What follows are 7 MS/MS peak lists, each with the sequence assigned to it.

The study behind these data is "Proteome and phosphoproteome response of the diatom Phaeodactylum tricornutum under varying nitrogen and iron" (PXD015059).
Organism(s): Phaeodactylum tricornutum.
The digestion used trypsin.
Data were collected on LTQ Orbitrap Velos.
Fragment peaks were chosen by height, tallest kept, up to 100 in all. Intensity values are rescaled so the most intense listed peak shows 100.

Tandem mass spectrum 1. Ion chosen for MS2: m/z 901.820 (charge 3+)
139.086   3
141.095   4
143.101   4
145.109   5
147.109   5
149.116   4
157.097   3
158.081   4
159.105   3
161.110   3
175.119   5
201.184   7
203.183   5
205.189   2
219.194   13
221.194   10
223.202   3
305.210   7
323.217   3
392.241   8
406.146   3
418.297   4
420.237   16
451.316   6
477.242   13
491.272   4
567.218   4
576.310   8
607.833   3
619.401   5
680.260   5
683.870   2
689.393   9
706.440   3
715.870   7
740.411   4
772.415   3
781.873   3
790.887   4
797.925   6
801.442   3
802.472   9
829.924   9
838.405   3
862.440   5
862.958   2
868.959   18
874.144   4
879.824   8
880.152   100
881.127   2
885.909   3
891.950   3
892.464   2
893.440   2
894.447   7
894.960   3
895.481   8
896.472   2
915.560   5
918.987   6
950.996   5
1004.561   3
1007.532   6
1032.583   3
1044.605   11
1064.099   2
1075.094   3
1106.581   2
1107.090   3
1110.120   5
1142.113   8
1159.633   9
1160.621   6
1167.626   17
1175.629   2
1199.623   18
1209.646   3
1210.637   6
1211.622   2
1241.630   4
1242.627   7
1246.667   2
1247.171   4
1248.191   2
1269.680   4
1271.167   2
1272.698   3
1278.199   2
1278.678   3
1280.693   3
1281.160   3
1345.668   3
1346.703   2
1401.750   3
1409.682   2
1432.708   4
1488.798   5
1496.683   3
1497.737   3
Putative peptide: [iTRAQ8plex]-DAGM[Oxidation]SK[iTRAQ8plex]SEIDEIILVGGSTR selected as M+1
Probability correct: 99%
Monoisotopic mass: 2701.4418 Da
Order not shown by the fragments: G3-M4, S5-K6, G17-T19
Fragment ions: y1 = 175.119 | intact tag = 305.210 | a1 = 392.241 | b1 = 420.237 | y5 = 477.242 | b2 = 491.272 | y6 = 576.310 | b6^2 = 607.833 | y7 = 689.393 | b8^2 = 715.870 | b9^2 = 772.415 | y8 = 802.472 | b10^2 = 829.924 | parent-CH4SO^3 = 880.152 | b11^2 = 894.447 | parent-H2O^3 = 895.481 | y9 = 915.560 | b12^2 = 950.996 | y16^2 = 1004.561 | b13^2 = 1007.532 | y10 = 1044.605 | y18^2 = 1106.581 | y18^2 iso1 = 1107.090 | b16^2 = 1142.113 | y11 = 1159.633 | y12 = 1272.698 | y13 = 1401.750 | y14 = 1488.798

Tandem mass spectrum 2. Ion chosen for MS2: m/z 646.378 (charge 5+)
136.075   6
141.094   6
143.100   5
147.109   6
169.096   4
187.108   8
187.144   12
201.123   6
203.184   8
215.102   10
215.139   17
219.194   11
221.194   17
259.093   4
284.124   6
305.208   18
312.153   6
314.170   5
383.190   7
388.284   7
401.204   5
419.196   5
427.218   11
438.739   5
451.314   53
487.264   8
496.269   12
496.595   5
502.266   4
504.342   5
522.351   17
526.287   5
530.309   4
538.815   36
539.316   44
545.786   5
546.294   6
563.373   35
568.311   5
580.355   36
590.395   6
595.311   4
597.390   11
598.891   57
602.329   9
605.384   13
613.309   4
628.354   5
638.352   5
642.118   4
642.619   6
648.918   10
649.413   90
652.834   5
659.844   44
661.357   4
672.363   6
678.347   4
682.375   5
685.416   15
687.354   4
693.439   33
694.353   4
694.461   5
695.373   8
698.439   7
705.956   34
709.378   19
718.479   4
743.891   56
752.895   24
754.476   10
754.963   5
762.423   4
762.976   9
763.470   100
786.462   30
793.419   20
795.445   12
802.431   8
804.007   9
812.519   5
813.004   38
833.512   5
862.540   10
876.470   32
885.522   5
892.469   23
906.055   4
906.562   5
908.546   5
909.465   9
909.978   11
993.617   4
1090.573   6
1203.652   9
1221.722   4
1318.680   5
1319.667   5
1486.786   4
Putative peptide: ITGM[Oxidation]AFRVPTIDVSVVDLTAK[iTRAQ8plex]LEK[iTRAQ8plex]
Probability correct: 95%
Monoisotopic mass: 3226.8460 Da
Order not shown by the fragments: I1-T2, G3-M4, A5-V8, P9-T10
Fragment ions: internal VS-H2O = 169.096 | internal VS = 187.108 | a2 = 187.144 | internal DV = 215.102 | b2 = 215.139 | internal VVD = 314.170 | internal DVSV = 401.204 | b4 = 419.196 | internal PTID = 427.218 | y1 = 451.314 | internal AK[iTRAQ8plex] = 504.342 | internal PTIDV = 526.287 | b10^2 = 545.786 | y4^2 = 563.373 | y2 = 580.355 | y5^2 = 598.891 | b11^2 = 602.329 | y6^2 = 649.413 | b12^2 = 659.844 | y3 = 693.439 | y7^2 = 705.956 | b13^2 = 709.378 | b14-H2O^2 = 743.891 | b14^2 = 752.895 | y8-H2O^2 = 754.476 | y8-NH3^2 = 754.963 | y8^2 = 763.470 | b15-H2O^2 = 793.419 | b15^2 = 802.431 | y9-H2O^2 = 804.007 | y9^2 = 813.004 | y10^2 = 862.540 | b8 = 892.469 | y11^2 = 906.055 | y11^2 iso1 = 906.562 | b17^2 = 909.465 | b10 = 1090.573 | b11 = 1203.652 | b12 = 1318.680 | b14-H2O = 1486.786

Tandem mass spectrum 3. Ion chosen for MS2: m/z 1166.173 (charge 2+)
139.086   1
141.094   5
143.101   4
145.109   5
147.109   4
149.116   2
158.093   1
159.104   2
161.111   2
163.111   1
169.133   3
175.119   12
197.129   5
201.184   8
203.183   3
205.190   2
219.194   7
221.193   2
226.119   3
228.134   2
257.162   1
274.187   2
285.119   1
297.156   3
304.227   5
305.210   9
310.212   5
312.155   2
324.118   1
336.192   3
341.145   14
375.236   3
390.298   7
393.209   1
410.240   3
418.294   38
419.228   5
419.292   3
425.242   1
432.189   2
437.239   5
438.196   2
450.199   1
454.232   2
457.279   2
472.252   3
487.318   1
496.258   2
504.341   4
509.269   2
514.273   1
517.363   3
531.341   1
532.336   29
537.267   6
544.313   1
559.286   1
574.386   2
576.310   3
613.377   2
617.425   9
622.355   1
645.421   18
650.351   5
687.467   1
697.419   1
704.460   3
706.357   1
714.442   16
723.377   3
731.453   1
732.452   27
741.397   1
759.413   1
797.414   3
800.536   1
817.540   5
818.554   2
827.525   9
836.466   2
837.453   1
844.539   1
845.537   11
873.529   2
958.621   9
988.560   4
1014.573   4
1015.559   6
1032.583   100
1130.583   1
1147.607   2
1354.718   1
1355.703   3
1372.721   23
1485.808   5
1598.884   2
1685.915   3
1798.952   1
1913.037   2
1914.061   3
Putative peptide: [iTRAQ8plex]-LNLSIIPQDPVIFSNTVR selected as M+1
Probability correct: 99%
Monoisotopic mass: 2329.3312 Da
Order not shown by the fragments: P7-Q8, P10-V11, S14-N15
Fragment ions: y1-NH3 = 158.093 | internal PV-CO = 169.133 | y1 = 175.119 | internal PV = 197.129 | internal PQ = 226.119 | internal NL = 228.134 | y2-NH3 = 257.162 | y2 = 274.187 | intact tag = 305.210 | internal PVI = 310.212 | internal DPV = 312.155 | internal PQD = 341.145 | y3 = 375.236 | a1 = 390.298 | b1 = 418.294 | internal PQDP = 438.196 | internal FSNT = 450.199 | internal PVIF = 457.279 | y4-NH3 = 472.252 | a2 = 504.341 | b2 = 532.336 | internal PQDPV = 537.267 | internal PVIFS = 544.313 | y5-NH3 = 559.286 | y5 = 576.310 | a3 = 617.425 | b3 = 645.421 | internal PQDPVI = 650.351 | a4 = 704.460 | y6-NH3 = 706.357 | b4-H2O = 714.442 | y6 = 723.377 | b4 = 732.452 | a5 = 817.540 | b5-H2O = 827.525 | y7 = 836.466 | b5 = 845.537 | b6 = 958.621 | y9-H2O = 1014.573 | y9-NH3 = 1015.559 | y9 = 1032.583 | y10-NH3 = 1130.583 | y10 = 1147.607 | y12-H2O = 1354.718 | y12-NH3 = 1355.703 | y12 = 1372.721 | y13 = 1485.808 | y14 = 1598.884 | y15 = 1685.915 | y17 = 1913.037

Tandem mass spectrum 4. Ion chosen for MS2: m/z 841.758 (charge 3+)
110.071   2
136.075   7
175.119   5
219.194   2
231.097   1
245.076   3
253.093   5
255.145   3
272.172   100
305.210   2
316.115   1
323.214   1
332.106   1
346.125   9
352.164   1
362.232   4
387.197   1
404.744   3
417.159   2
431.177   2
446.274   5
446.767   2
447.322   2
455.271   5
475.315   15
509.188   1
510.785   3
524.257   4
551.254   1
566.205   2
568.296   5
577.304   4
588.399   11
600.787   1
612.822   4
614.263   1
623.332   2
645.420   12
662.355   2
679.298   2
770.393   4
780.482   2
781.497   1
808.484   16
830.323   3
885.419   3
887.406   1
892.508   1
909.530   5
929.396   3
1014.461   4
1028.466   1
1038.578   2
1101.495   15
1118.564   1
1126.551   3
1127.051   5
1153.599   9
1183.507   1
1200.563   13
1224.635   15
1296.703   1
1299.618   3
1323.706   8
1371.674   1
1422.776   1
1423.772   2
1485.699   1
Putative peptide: [iTRAQ8plex]-GILGYTEDAVVSQ[Deamidated]DFVHDPR
Probability correct: 99%
Monoisotopic mass: 2522.2596 Da
Order not shown by the fragments: none
Fragment ions: H immonium = 110.071 | Y immonium = 136.075 | y1 = 175.119 | internal TE = 231.097 | internal ED = 245.076 | internal HD = 253.093 | y2-NH3 = 255.145 | y2 = 272.172 | intact tag = 305.210 | internal EDA = 316.115 | internal SQ[Deamidated]D = 332.106 | internal TED = 346.125 | b1 = 362.232 | y3 = 387.197 | internal TEDA = 417.159 | internal VSQ[Deamidated]D = 431.177 | a2 = 447.322 | b2 = 475.315 | internal YTED = 509.188 | y4 = 524.257 | y9^2 = 551.254 | b3 = 588.399 | y10^2 = 600.787 | y5 = 623.332 | b4 = 645.420 | y6 = 770.393 | b5 = 808.484 | y7 = 885.419 | b6 = 909.530 | y8 = 1014.461 | b7 = 1038.578 | y9 = 1101.495 | b18^2 = 1126.551 | b18^2 iso1 = 1127.051 | b8 = 1153.599 | y10 = 1200.563 | b9 = 1224.635 | y11 = 1299.618 | b10 = 1323.706 | b11 = 1422.776 | b11 iso1 = 1423.772 | y13 = 1485.699

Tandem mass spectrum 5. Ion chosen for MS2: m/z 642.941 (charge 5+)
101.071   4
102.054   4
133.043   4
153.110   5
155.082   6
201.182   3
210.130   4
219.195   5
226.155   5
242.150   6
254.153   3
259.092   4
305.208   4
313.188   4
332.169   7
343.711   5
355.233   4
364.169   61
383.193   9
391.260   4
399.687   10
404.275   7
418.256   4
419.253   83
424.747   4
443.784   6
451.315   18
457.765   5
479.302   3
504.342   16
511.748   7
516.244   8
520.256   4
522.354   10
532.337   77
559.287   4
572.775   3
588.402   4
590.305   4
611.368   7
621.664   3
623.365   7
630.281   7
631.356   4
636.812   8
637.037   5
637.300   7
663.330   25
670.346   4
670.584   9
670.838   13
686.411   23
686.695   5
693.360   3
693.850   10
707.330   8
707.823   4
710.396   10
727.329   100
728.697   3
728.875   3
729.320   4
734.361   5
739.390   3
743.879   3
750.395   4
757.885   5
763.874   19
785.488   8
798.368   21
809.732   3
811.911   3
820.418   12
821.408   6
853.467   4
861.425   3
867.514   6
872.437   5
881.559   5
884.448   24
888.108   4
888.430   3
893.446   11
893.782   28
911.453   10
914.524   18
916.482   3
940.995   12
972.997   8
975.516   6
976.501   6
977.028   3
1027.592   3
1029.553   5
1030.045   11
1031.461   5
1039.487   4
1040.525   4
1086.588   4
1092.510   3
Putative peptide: [iTRAQ8plex]-NLPGVELC[Carbamidomethyl]C[Carbamidomethyl]VDRLNLLQLAPGGHM[Oxidation]GR selected as M+1
Probability correct: 90%
Monoisotopic mass: 3208.6574 Da
Order not shown by the fragments: P3-G4, V10-N14, H23-R26
Fragment ions: Q immonium = 101.071 | E immonium = 102.054 | C(cam) immonium = 133.043 | internal PG = 155.082 | internal LQ = 242.150 | internal QLA = 313.188 | y7-CH4SO^2 = 332.169 | internal LLQ = 355.233 | y7^2 = 364.169 | internal PGVE = 383.193 | a1 = 391.260 | y8^2 = 399.687 | b1 = 419.253 | a2 = 504.342 | y10-NH3^2 = 511.748 | y4 = 516.244 | y10^2 = 520.256 | b2 = 532.337 | y17^3 = 621.664 | y6 = 630.281 | y7-CH4SO = 663.330 | b4 = 686.411 | y7 = 727.329 | b5 = 785.488 | y8 = 798.368 | y24^3 = 893.446 | y24^3 iso1 = 893.782 | y9 = 911.453 | b6 = 914.524 | b14^2 = 972.997 | y10-CH4SO = 975.516 | b7 = 1027.592 | b15^2 = 1029.553

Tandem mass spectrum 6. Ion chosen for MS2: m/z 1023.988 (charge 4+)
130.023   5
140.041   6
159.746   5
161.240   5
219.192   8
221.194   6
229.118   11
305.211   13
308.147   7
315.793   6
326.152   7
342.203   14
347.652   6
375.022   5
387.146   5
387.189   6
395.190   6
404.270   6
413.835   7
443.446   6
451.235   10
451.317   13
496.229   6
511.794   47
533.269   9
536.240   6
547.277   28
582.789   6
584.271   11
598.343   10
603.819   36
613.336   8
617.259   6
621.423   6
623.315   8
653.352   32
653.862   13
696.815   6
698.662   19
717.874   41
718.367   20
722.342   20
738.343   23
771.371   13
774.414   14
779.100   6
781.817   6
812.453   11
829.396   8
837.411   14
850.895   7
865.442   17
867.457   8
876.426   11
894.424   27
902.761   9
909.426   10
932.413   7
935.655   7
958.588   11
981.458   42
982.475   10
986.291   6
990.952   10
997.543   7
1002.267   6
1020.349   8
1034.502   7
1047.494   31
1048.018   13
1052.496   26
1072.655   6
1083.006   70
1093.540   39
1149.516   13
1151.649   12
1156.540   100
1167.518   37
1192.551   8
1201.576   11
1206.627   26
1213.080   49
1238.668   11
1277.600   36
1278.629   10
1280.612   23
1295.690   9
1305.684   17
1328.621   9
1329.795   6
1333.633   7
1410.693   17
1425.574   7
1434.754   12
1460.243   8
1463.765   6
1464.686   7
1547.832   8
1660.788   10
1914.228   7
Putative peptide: [iTRAQ8plex]-AVETDEAM[Oxidation]AFSEQHNLAFIETSALDASGVDTAFQ[Deamidated]R
Probability correct: 85%
Other candidates: something unlisted (15%)
Monoisotopic mass: 4091.9213 Da
Order not shown by the fragments: A1-N15, T21-A23, T31-A32, F33-R35
Fragment ions: intact tag = 305.211 | internal SALD = 387.189 | y3 = 451.235 | y11^2 = 584.271 | y5 = 623.315 | y6 = 738.343 | y7 = 837.411 | y8-H2O = 876.426 | y8 = 894.424 | y9 = 981.458 | b15^2 = 990.952 | y10-H2O = 1034.502 | b16^2 = 1047.494 | y20-H2O^2 = 1048.018 | y10 = 1052.496 | b17^2 = 1083.006 | y11-H2O = 1149.516 | b18^2 = 1156.540 | y11 = 1167.518 | b19^2 = 1213.080 | b20^2 = 1277.600 | y12 = 1280.612 | y13-H2O = 1333.633

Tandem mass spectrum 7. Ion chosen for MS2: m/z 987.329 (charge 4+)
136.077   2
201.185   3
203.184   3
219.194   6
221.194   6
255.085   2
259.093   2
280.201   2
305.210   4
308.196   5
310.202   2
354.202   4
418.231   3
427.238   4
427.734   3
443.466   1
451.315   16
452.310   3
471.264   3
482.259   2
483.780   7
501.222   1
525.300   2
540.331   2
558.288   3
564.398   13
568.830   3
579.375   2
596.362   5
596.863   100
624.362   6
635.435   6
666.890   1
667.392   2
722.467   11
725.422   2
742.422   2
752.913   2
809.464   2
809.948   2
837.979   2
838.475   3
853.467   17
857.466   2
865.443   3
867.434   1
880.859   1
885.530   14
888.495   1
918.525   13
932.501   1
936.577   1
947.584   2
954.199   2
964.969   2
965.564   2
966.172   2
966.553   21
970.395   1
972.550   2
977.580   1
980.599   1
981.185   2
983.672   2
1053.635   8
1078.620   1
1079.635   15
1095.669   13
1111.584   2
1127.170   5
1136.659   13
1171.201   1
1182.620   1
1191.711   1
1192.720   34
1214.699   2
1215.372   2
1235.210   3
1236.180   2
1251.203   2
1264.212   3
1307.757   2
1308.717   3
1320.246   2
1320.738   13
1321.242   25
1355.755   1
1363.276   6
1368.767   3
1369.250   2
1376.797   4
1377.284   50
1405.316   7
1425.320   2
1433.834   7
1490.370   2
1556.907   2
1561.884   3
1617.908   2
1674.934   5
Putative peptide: [iTRAQ8plex]-GYVTQIIGPVLDIK[iTRAQ8plex]FSEGNLPPIYSAIK[iTRAQ8plex] selected as M+1
Probability correct: 99%
Monoisotopic mass: 3944.2795 Da
Order not shown by the fragments: G1-Y2, T4-Q5, P9-K14, S16-E17, G18-N19, P22-I23
Fragment ions: Y immonium = 136.077 | intact tag = 305.210 | internal LPP = 308.196 | y1 = 451.315 | b2 = 525.300 | internal PPIYS = 558.288 | y2 = 564.398 | a3 = 596.362 | y8^2 = 596.863 | b3 = 624.362 | y3 = 635.435 | y4 = 722.467 | b5 = 853.467 | y5 = 885.530 | b6 = 966.553 | y6-H2O = 980.599 | b14^2 = 1053.635 | b7 = 1079.635 | y7 = 1095.669 | b15^2 = 1127.170 | b8 = 1136.659 | y8 = 1192.720 | b17^2 = 1235.210 | b19^2 = 1320.738 | b19^2 iso1 = 1321.242 | b20-NH3^2 = 1368.767 | b20^2 = 1377.284 | y20^2 = 1405.316 | y21-NH3^2 = 1425.320 | y21^2 = 1433.834 | y22^2 = 1490.370 | y13-H2O = 1674.934